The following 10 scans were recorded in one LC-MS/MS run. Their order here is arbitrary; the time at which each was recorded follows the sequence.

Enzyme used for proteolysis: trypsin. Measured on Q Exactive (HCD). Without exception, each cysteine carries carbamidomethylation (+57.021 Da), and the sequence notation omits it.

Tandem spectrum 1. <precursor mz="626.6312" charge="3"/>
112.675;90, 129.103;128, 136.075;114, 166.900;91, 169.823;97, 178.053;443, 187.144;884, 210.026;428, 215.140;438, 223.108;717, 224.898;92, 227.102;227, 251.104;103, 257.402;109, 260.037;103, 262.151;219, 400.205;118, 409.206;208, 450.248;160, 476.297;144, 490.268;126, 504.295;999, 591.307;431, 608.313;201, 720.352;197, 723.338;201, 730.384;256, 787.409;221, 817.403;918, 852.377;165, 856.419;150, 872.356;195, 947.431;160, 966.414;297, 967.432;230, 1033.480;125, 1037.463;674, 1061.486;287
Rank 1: RYALPEGCNPETVESR 0.99
Peak annotations:
112.675;90 unassigned, 129.103;128 unassigned, 136.075;114 imm Y, 166.900;91 unassigned, 169.823;97 unassigned, 178.053;443 unassigned, 187.144;884 unassigned, 210.026;428 unassigned, 215.140;438 unassigned, 223.108;717 unassigned, 224.898;92 unassigned, 227.102;227 PE internal, 251.104;103 unassigned, 257.402;109 unassigned, 260.037;103 unassigned, 262.151;219 y_2, 400.205;118 y_7-H2O^2, 409.206;208 y_7^2, 450.248;160 unassigned, 476.297;144 a_4, 490.268;126 y_4, 504.295;999 b_4, 591.307;431 y_5, 608.313;201 unassigned, 720.352;197 y_6, 723.338;201 unassigned, 730.384;256 b_6, 787.409;221 b_7, 817.403;918 y_7, 852.377;165 b_15^2, 856.419;150 unassigned, 872.356;195 unassigned, 947.431;160 b_8, 966.414;297 unassigned, 967.432;230 unassigned, 1033.480;125 unassigned, 1037.463;674 unassigned, 1061.486;287 b_9
Elution time: 35.3 minutes

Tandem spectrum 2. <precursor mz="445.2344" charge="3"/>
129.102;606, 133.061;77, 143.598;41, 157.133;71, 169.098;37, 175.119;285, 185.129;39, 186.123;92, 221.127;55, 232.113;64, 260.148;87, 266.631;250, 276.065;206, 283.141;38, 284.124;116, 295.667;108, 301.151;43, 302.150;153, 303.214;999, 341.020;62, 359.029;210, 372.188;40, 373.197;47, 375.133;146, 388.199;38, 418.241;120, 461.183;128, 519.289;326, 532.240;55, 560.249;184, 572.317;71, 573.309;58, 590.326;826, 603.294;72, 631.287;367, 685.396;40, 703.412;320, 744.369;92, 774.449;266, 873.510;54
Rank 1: GKDCVAIATDKR 0.98
Peak annotations:
129.102;606 unassigned, 133.061;77 unassigned, 143.598;41 y_2-NH3^2, 157.133;71 AI-CO internal, 169.098;37 b_2-NH3, 175.119;285 y_1, 185.129;39 AI internal, 186.123;92 b_2, 221.127;55 unassigned, 232.113;64 unassigned, 260.148;87 y_4^2, 266.631;250 unassigned, 276.065;206 DC internal, 283.141;38 b_3-H2O, 284.124;116 b_3-NH3, 295.667;108 y_5^2, 301.151;43 b_3, 302.150;153 unassigned, 303.214;999 y_2, 341.020;62 unassigned, 359.029;210 unassigned, 372.188;40 unassigned, 373.197;47 unassigned, 375.133;146 DCV internal, 388.199;38 unassigned, 418.241;120 y_3, 461.183;128 b_4, 519.289;326 y_4, 532.240;55 unassigned, 560.249;184 b_5, 572.317;71 y_5-H2O, 573.309;58 unassigned, 590.326;826 y_5, 603.294;72 a_6, 631.287;367 b_6, 685.396;40 y_6-H2O, 703.412;320 y_6, 744.369;92 b_7, 774.449;266 y_7, 873.510;54 y_8
Elution time: 25.7 minutes

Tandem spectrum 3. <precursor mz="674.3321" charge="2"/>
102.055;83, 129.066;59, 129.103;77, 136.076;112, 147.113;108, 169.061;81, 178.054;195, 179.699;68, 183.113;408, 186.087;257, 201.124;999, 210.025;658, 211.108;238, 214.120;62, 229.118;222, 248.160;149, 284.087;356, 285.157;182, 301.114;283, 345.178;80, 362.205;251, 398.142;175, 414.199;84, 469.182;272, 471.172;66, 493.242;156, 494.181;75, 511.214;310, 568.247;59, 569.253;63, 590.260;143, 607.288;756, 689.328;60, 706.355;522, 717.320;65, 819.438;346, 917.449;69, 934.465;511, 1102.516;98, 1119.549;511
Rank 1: EVGQDLVNMNTK 0.99
Peak annotations:
102.055;83 a_1, 129.066;59 unassigned, 129.103;77 y_1-H2O, 136.076;112 unassigned, 147.113;108 y_1, 169.061;81 unassigned, 178.054;195 unassigned, 179.699;68 unassigned, 183.113;408 unassigned, 186.087;257 GQ internal, 201.124;999 a_2, 210.025;658 unassigned, 211.108;238 b_2-H2O, 214.120;62 VN internal, 229.118;222 b_2, 248.160;149 y_2, 284.087;356 unassigned, 285.157;182 VGQ internal, 301.114;283 GQD internal, 345.178;80 y_3-NH3, 362.205;251 y_3, 398.142;175 unassigned, 414.199;84 b_4, 469.182;272 unassigned, 471.172;66 unassigned, 493.242;156 y_4, 494.181;75 unassigned, 511.214;310 b_5-H2O, 568.247;59 unassigned, 569.253;63 unassigned, 590.260;143 y_5-NH3, 607.288;756 y_5, 689.328;60 y_6-NH3, 706.355;522 y_6, 717.320;65 unassigned, 819.438;346 y_7, 917.449;69 y_8-NH3, 934.465;511 y_8, 1102.516;98 y_10-NH3, 1119.549;511 y_10
Elution time: 39.8 minutes

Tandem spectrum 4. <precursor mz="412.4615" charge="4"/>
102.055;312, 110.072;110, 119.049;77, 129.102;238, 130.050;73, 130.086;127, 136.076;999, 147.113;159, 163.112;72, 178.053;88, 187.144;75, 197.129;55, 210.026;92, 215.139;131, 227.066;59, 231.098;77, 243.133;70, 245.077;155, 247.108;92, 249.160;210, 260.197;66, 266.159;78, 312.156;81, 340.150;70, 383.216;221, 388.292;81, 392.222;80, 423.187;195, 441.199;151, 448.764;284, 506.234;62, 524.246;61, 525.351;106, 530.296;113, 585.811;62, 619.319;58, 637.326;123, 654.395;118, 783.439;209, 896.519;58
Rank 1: EDLTEYLEEHKIK 0.99
Peak annotations:
102.055;312 a_1, 110.072;110 imm H, 119.049;77 unassigned, 129.102;238 y_1-H2O, 130.050;73 unassigned, 130.086;127 y_1-NH3, 136.076;999 imm Y, 147.113;159 y_1, 163.112;72 unassigned, 178.053;88 unassigned, 187.144;75 LT-CO internal, 197.129;55 LT-H2O internal, 210.026;92 unassigned, 215.139;131 LT internal, 227.066;59 b_2-H2O, 231.098;77 TE internal, 243.133;70 LE internal, 245.077;155 b_2, 247.108;92 unassigned, 249.160;210 unassigned, 260.197;66 y_2, 266.159;78 HK internal, 312.156;81 unassigned, 340.150;70 b_3-H2O, 383.216;221 y_6-H2O^2, 388.292;81 y_3, 392.222;80 y_6^2, 423.187;195 unassigned, 441.199;151 b_4-H2O, 448.764;284 y_7^2, 506.234;62 unassigned, 524.246;61 EEHK internal, 525.351;106 y_4, 530.296;113 y_8^2, 585.811;62 y_9-H2O^2, 619.319;58 unassigned, 637.326;123 unassigned, 654.395;118 y_5, 783.439;209 y_6, 896.519;58 y_7
Elution time: 42.8 minutes

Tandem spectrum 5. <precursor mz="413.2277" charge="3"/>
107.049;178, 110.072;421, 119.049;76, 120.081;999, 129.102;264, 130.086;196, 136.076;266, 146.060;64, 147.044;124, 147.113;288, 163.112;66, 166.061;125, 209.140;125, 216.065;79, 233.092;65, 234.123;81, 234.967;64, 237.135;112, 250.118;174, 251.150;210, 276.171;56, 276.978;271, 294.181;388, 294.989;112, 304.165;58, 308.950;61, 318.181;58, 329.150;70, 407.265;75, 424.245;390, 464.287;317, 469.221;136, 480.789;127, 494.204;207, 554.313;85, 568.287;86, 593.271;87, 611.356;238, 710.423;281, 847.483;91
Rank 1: NYIHVFGLFK 0.99
Peak annotations:
107.049;178 unassigned, 110.072;421 imm H, 119.049;76 unassigned, 120.081;999 imm F, 129.102;264 y_1-H2O, 130.086;196 y_1-NH3, 136.076;266 imm Y, 146.060;64 unassigned, 147.044;124 unassigned, 147.113;288 y_1, 163.112;66 unassigned, 166.061;125 unassigned, 209.140;125 HV-CO internal, 216.065;79 unassigned, 233.092;65 unassigned, 234.123;81 unassigned, 234.967;64 unassigned, 237.135;112 HV internal, 250.118;174 a_2, 251.150;210 IH internal, 276.171;56 y_2-H2O, 276.978;271 unassigned, 294.181;388 y_2, 294.989;112 unassigned, 304.165;58 VFG internal, 308.950;61 unassigned, 318.181;58 FGL internal, 329.150;70 unassigned, 407.265;75 y_3, 424.245;390 y_7^2, 464.287;317 y_4, 469.221;136 unassigned, 480.789;127 y_8^2, 494.204;207 unassigned, 554.313;85 unassigned, 568.287;86 unassigned, 593.271;87 unassigned, 611.356;238 y_5, 710.423;281 y_6, 847.483;91 y_7
Elution time: 49.6 minutes

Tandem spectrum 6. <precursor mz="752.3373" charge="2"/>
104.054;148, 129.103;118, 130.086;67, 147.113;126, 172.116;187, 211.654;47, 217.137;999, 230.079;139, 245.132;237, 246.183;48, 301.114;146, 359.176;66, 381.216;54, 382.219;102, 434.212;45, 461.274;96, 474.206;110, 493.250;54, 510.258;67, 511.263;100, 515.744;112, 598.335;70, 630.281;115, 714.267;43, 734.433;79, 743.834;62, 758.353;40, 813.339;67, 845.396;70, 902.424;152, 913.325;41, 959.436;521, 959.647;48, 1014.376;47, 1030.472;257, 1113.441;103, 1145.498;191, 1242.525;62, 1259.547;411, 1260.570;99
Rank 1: MINDAGGSCHNTVK 0.99
Peak annotations:
104.054;148 imm M, 129.103;118 y_1-H2O, 130.086;67 y_1-NH3, 147.113;126 y_1, 172.116;187 unassigned, 211.654;47 unassigned, 217.137;999 a_2, 230.079;139 ND internal, 245.132;237 b_2, 246.183;48 y_2, 301.114;146 NDA internal, 359.176;66 b_3, 381.216;54 unassigned, 382.219;102 unassigned, 434.212;45 unassigned, 461.274;96 y_4, 474.206;110 b_4, 493.250;54 unassigned, 510.258;67 unassigned, 511.263;100 unassigned, 515.744;112 y_10^2, 598.335;70 y_5, 630.281;115 y_12^2, 714.267;43 unassigned, 734.433;79 unassigned, 743.834;62 prec-NH3^2, 758.353;40 y_6, 813.339;67 unassigned, 845.396;70 y_7, 902.424;152 y_8, 913.325;41 unassigned, 959.436;521 y_9, 959.647;48 unassigned, 1014.376;47 unassigned, 1030.472;257 y_10, 1113.441;103 unassigned, 1145.498;191 y_11, 1242.525;62 y_12-NH3, 1259.547;411 y_12, 1260.570;99 unassigned
Elution time: 25.8 minutes

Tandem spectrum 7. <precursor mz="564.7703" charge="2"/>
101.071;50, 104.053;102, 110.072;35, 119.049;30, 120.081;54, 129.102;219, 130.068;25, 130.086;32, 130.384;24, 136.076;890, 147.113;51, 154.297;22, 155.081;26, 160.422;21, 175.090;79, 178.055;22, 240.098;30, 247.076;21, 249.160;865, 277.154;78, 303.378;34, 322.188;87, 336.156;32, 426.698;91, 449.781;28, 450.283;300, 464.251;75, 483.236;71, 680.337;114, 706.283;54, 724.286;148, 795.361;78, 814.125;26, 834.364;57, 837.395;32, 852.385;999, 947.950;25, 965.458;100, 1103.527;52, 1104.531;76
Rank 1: YIGDDDFRK 0.99
Peak annotations:
101.071;50 unassigned, 104.053;102 unassigned, 110.072;35 unassigned, 119.049;30 unassigned, 120.081;54 imm F, 129.102;219 y_1-H2O, 130.068;25 unassigned, 130.086;32 y_1-NH3, 130.384;24 unassigned, 136.076;890 imm Y, 147.113;51 y_1, 154.297;22 unassigned, 155.081;26 unassigned, 160.422;21 unassigned, 175.090;79 unassigned, 178.055;22 unassigned, 240.098;30 unassigned, 247.076;21 unassigned, 249.160;865 a_2, 277.154;78 b_2, 303.378;34 unassigned, 322.188;87 unassigned, 336.156;32 unassigned, 426.698;91 y_7^2, 449.781;28 unassigned, 450.283;300 y_3, 464.251;75 unassigned, 483.236;71 y_8^2, 680.337;114 y_5, 706.283;54 unassigned, 724.286;148 unassigned, 795.361;78 y_6, 814.125;26 unassigned, 834.364;57 y_7-H2O, 837.395;32 unassigned, 852.385;999 y_7, 947.950;25 unassigned, 965.458;100 y_8, 1103.527;52 unassigned, 1104.531;76 unassigned
Elution time: 31.9 minutes

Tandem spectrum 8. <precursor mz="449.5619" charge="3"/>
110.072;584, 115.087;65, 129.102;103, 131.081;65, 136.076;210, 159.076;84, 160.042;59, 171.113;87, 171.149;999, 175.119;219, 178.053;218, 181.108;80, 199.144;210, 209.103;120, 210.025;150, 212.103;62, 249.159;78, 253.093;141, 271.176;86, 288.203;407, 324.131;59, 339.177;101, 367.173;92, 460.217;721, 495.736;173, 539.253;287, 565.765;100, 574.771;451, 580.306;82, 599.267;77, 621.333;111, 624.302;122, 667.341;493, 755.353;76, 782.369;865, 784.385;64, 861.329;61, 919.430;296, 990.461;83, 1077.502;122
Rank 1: VVASAHDSYELR 0.99
Peak annotations:
110.072;584 imm H, 115.087;65 unassigned, 129.102;103 unassigned, 131.081;65 AS-CO internal, 136.076;210 imm Y, 159.076;84 AS internal, 160.042;59 unassigned, 171.113;87 VA internal, 171.149;999 a_2, 175.119;219 y_1, 178.053;218 unassigned, 181.108;80 AH-CO internal, 199.144;210 b_2, 209.103;120 AH internal, 210.025;150 unassigned, 212.103;62 unassigned, 249.159;78 unassigned, 253.093;141 HD internal, 271.176;86 y_2-NH3, 288.203;407 y_2, 324.131;59 AHD internal, 339.177;101 unassigned, 367.173;92 ASAH internal, 460.217;721 y_7^2, 495.736;173 y_8^2, 539.253;287 y_9^2, 565.765;100 y_10-H2O^2, 574.771;451 y_10^2, 580.306;82 y_4, 599.267;77 unassigned, 621.333;111 unassigned, 624.302;122 y_11^2, 667.341;493 y_5, 755.353;76 unassigned, 782.369;865 y_6, 784.385;64 unassigned, 861.329;61 unassigned, 919.430;296 y_7, 990.461;83 y_8, 1077.502;122 y_9
Elution time: 30.8 minutes

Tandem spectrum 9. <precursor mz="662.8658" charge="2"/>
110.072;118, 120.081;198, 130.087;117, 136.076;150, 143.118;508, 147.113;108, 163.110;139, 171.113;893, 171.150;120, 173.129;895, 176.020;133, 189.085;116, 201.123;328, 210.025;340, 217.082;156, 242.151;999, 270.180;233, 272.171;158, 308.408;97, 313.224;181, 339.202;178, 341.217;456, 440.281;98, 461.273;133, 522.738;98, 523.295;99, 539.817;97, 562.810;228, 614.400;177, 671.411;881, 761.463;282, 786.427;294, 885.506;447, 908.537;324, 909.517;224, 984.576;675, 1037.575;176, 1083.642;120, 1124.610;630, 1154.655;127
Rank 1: SLSEFFTRPLK 0.99
Peak annotations:
110.072;118 unassigned, 120.081;198 imm F, 130.087;117 y_1-NH3, 136.076;150 unassigned, 143.118;508 unassigned, 147.113;108 y_1, 163.110;139 unassigned, 171.113;893 unassigned, 171.150;120 unassigned, 173.129;895 a_2, 176.020;133 unassigned, 189.085;116 unassigned, 201.123;328 b_2, 210.025;340 unassigned, 217.082;156 unassigned, 242.151;999 unassigned, 270.180;233 unassigned, 272.171;158 unassigned, 308.408;97 unassigned, 313.224;181 unassigned, 339.202;178 unassigned, 341.217;456 unassigned, 440.281;98 unassigned, 461.273;133 unassigned, 522.738;98 unassigned, 523.295;99 unassigned, 539.817;97 unassigned, 562.810;228 y_9^2, 614.400;177 y_5, 671.411;881 unassigned, 761.463;282 y_6, 786.427;294 unassigned, 885.506;447 unassigned, 908.537;324 y_7, 909.517;224 unassigned, 984.576;675 unassigned, 1037.575;176 y_8, 1083.642;120 unassigned, 1124.610;630 y_9, 1154.655;127 unassigned
Elution time: 46.4 minutes

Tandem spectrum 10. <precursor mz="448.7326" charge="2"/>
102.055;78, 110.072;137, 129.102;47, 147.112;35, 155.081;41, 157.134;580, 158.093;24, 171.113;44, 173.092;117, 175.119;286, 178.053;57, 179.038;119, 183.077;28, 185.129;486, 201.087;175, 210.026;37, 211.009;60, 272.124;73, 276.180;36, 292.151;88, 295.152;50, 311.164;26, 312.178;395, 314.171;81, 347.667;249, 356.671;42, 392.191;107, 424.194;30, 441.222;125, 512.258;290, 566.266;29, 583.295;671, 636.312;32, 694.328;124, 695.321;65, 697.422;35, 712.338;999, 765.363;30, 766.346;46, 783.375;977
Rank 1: IAEAAEHR 0.99
Peak annotations:
102.055;78 imm E, 110.072;137 imm H, 129.102;47 unassigned, 147.112;35 unassigned, 155.081;41 unassigned, 157.134;580 a_2, 158.093;24 y_1-NH3, 171.113;44 unassigned, 173.092;117 AE-CO internal, 175.119;286 y_1, 178.053;57 unassigned, 179.038;119 unassigned, 183.077;28 AE-H2O internal, 185.129;486 b_2, 201.087;175 AE internal, 210.026;37 unassigned, 211.009;60 unassigned, 272.124;73 AEA internal, 276.180;36 unassigned, 292.151;88 y_5^2, 295.152;50 y_2-NH3, 311.164;26 unassigned, 312.178;395 y_2, 314.171;81 b_3, 347.667;249 y_6-H2O^2, 356.671;42 y_6^2, 392.191;107 y_7^2, 424.194;30 y_3-NH3, 441.222;125 y_3, 512.258;290 y_4, 566.266;29 y_5-NH3, 583.295;671 y_5, 636.312;32 unassigned, 694.328;124 y_6-H2O, 695.321;65 unassigned, 697.422;35 unassigned, 712.338;999 y_6, 765.363;30 y_7-H2O, 766.346;46 y_7-NH3, 783.375;977 y_7
Elution time: 24.1 minutes